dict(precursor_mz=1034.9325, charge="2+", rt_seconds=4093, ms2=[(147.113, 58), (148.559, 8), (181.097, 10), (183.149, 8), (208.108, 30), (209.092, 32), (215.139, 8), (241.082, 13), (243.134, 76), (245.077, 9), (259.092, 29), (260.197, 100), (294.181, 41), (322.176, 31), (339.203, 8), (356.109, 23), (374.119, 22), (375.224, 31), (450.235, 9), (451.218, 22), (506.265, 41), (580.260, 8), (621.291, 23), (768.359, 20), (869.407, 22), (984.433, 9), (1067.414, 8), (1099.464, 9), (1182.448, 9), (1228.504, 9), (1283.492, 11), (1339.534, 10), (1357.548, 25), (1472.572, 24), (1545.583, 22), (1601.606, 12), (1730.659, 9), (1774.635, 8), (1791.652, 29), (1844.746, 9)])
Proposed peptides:
1. QPIEEDEEDDTFDMDIK	very strong
Mass error: +1.8 ppm
Intensity explained: 91%
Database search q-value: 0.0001
Measured neutral mass: 2067.850 Da
Fragment assignments: 147.113 is y1, 208.108 is b2-18, 209.092 is b2-17, 215.139 is int(IE-28), 241.082 is int(EE-18), 243.134 is int(IE), 245.077 is int(ED), 259.092 is int(EE), 260.197 is y2, 322.176 is b3-17, 339.203 is b3, 356.109 is int(EED-18), 374.119 is int(EED), 375.224 is y3, 450.235 is b4-18, 451.218 is b4-17, 506.265 is y4, 580.260 is b5-17, 621.291 is y5, 768.359 is y6, 869.407 is y7, 984.433 is y8, 1067.414 is b9-18, 1099.464 is y9, 1182.448 is b10-18, 1228.504 is y10, 1283.492 is b11-18, 1339.534 is y11-18, 1357.548 is y11, 1472.572 is y12, 1545.583 is b13-18, 1601.606 is y13, 1730.659 is y14, 1791.652 is b15-18

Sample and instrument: The digest was prepared with trypsin. The experiment used Q Exactive as its mass spectrometer.